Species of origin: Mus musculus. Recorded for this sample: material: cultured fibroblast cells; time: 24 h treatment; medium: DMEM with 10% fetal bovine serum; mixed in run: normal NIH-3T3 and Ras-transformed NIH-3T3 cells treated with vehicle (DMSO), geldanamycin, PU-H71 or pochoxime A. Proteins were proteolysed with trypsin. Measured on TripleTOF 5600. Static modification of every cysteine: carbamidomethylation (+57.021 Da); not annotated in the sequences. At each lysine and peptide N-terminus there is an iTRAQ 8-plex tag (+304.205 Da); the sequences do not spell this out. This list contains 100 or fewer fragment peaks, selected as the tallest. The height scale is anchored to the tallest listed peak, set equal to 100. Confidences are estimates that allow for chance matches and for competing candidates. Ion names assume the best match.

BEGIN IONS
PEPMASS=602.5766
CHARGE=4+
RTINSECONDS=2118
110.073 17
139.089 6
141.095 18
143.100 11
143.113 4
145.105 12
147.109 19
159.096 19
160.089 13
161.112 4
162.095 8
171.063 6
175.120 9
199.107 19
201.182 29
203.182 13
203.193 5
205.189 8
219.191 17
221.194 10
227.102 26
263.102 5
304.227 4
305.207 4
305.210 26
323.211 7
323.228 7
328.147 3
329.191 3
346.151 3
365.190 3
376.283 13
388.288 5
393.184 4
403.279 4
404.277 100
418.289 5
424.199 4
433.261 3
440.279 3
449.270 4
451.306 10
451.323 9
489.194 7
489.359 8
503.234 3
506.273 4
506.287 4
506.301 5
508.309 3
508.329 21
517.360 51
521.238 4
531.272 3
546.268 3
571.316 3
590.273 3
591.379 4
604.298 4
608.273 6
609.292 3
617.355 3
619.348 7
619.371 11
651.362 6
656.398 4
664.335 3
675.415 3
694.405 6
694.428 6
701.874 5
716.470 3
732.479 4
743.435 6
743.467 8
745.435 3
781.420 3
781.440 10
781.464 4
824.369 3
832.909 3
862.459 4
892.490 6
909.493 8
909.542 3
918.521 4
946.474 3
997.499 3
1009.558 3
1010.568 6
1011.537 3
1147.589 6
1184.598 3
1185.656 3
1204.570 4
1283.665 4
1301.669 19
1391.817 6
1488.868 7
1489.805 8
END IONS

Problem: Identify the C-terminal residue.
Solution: That is lysine (K).

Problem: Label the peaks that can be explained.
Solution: 404.277 b1 | 517.360 b2 | 305.210 cleaved tag | 1301.669 y9 | 110.073 imm(H) | 376.283 a1 | 781.440 y4 | 451.323 y1 | 909.493 y5 | 743.467 b4 | 489.194 PEFD internal | 892.490 y5-17 | 1010.568 y6 | 608.273 PGHTQS internal | 694.428 y3 | 651.362 y9^2 | 701.874 y10^2 | 393.184 TPGH internal | 1283.665 y9-18 | 832.909 y12^2 | 1185.656 b8-18

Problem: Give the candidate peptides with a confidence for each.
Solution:
- VIPEFDTPGHTQSWGK [secure]

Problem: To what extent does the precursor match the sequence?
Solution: Error -0.8 ppm vs. calculated m/z 602.5771.

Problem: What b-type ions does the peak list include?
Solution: b1, b2 and b4.